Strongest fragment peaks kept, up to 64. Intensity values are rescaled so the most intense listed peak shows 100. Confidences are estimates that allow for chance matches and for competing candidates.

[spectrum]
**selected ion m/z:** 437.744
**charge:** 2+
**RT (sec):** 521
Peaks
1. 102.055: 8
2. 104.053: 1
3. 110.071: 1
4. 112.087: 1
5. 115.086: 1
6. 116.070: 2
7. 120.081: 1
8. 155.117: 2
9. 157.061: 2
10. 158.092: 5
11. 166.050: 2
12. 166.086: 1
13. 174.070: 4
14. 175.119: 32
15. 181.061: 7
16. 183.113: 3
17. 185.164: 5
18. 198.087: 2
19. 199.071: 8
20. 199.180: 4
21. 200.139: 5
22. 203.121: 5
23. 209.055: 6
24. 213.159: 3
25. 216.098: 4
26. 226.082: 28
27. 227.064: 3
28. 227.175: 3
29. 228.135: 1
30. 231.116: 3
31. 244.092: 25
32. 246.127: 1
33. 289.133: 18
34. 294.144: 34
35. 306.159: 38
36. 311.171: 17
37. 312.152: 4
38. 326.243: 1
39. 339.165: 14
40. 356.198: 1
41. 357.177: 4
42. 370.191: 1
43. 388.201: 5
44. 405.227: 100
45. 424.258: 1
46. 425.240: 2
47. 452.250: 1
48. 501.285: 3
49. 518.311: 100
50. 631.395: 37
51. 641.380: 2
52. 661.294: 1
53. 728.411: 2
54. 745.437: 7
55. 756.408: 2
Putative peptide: ENILVMR (confident)
PTMs: none; Elemental formula: C37H67N11O11S; Calculated monoisotopic mass: 873.4742 Da; Explained intensity: 81%; Backbone bonds with an ion: 6 of 6; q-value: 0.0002; Measured neutral mass: 873.473 Da; Order not fixed by the main ion series: none
Identified fragments:
102.055 → a1
104.053 → M immonium
112.087 → R-NH3 immonium
158.092 → y1-NH3
175.119 → y1
185.164 → int(LV-CO)
199.180 → int(IL-CO)
200.139 → int(NI-CO)
203.121 → int(VM-CO)
213.159 → int(LV)
216.098 → a2
226.082 → b2-H2O
227.064 → b2-NH3
227.175 → int(IL)
228.135 → int(NI)
231.116 → int(VM)
244.092 → b2
289.133 → y2-NH3
306.159 → y2
326.243 → int(ILV)
339.165 → b3-H2O
357.177 → b3
388.201 → y3-NH3
405.227 → y3
452.250 → b4-H2O
501.285 → y4-NH3
518.311 → y4
631.395 → y5
728.411 → y6-NH3
745.437 → y6

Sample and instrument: Conditions of this sample: material: cells. The digesting enzyme was trypsin. Recorded on Orbitrap Fusion Lumos.